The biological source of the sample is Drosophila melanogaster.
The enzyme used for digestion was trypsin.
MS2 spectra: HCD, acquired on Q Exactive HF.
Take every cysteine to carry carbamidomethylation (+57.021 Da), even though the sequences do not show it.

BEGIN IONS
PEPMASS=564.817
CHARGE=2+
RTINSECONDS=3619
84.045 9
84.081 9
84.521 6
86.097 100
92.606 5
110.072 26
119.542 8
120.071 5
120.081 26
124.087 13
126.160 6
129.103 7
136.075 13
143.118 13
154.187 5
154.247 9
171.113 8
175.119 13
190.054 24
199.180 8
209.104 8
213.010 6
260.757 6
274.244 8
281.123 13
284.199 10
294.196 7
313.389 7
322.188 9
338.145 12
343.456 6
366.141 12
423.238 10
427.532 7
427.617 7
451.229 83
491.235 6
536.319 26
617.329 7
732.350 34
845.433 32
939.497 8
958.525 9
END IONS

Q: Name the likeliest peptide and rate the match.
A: GLLLDEALER
Certainty: 0.99

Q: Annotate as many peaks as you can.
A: 84.05 [imm E-H2O], 86.10 [imm L/I], 143.12 [a2], 171.11 [b2], 175.12 [y1], 284.20 [b3], 617.33 [y5], 732.35 [y6], 845.43 [y7], 958.53 [y8]